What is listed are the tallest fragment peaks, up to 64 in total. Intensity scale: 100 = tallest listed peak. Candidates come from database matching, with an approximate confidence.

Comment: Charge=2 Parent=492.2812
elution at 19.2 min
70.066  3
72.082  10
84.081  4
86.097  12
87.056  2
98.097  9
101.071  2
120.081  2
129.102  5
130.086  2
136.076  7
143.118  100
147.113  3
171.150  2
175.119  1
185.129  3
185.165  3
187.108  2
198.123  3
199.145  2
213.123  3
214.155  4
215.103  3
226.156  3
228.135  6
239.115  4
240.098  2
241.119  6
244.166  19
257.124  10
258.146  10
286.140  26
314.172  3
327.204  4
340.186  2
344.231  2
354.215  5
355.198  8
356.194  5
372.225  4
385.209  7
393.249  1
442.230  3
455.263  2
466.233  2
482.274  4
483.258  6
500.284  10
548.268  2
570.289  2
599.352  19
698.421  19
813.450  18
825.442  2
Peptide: [Carbamidomethyl]-LDVVQQPK
Estimated confidence: 85%
Modifications: carbamidomethylation on the N-terminus
Mass error: +3.2 ppm
Backbone bonds with an ion: 7 of 7
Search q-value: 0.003
Observed mass: 982.548 Da
Ion assignments:
147.11	y1
244.17	y2
372.23	y3
500.28	y4
599.35	y5
698.42	y6
813.45	y7
286.14	b2
385.21	b3
129.10	y1-H2O
130.09	y1-NH3
226.16	y2-H2O
354.22	y3-H2O
355.20	y3-NH3
482.27	y4-H2O
483.26	y4-NH3
143.12	a1
258.15	a2
171.15	internal-VV-CO
187.11	internal-DV-CO
199.15	internal-VV
215.10	internal-DV
228.14	internal-VQ
257.12	internal-QQ
314.17	internal-DVV
327.20	internal-VVQ
356.19	internal-VQQ
442.23	internal-DVVQ
455.26	internal-VVQQ
70.07	imm(P)
72.08	imm(V)
84.08	imm(K-NH3)
86.10	imm(L/I)
101.07	imm(Q)

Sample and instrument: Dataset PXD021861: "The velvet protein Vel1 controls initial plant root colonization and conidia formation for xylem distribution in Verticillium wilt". Origin (species): Verticillium dahliae JR2. The sample: strain: JR2; material: vegetative mycelium; medium: potato dextrose medium; time: 72 h growth; extract: GFP-Trap affinity pull-down eluate. Digestion enzyme: trypsin. Instrument: Q Exactive HF; fragmentation: HCD.